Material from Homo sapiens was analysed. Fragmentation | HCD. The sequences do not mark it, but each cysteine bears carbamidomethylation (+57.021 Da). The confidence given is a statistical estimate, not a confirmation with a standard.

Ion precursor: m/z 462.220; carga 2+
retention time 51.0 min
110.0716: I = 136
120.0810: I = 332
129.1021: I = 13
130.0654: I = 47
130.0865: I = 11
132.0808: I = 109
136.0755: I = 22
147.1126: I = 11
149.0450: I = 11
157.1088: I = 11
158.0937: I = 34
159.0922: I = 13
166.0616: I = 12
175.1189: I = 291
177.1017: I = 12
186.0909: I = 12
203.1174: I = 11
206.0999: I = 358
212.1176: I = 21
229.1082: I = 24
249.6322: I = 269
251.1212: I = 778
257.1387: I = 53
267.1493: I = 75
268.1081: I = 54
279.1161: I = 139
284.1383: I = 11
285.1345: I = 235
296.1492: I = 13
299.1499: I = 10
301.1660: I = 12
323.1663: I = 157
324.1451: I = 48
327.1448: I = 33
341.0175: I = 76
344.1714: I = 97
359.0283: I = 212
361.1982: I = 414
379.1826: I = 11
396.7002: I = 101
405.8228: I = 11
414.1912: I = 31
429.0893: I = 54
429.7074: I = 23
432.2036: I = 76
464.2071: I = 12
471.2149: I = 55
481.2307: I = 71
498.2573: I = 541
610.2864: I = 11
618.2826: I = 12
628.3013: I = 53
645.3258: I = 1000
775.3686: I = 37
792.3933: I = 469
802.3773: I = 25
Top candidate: MFFHWR (prob. 99%)
Modified residues: none | Organism: Homo sapiens | Observed mass: 922.425 Da | Residues whose order the peaks leave open: none
Assignments:
ion	m/z
Imm-H	110.0716
Imm-F	120.0810
y1-H2O	157.1088
y1-NH3	158.0937
Imm-W	159.0922
y1	175.1189
a2	251.1212
FH-CO internal	257.1387
b2	279.1161
FH internal	285.1345
HW-CO internal	296.1492
y4^2+	323.1663
HW internal	324.1451
y2-NH3	344.1714
y2	361.1982
y5^2+	396.7002
FFH internal	432.2036
FHW internal	471.2149
y3-NH3	481.2307
y3	498.2573
FFHW internal	618.2826
y4-NH3	628.3013
y4	645.3258
y5-NH3	775.3686
y5	792.3933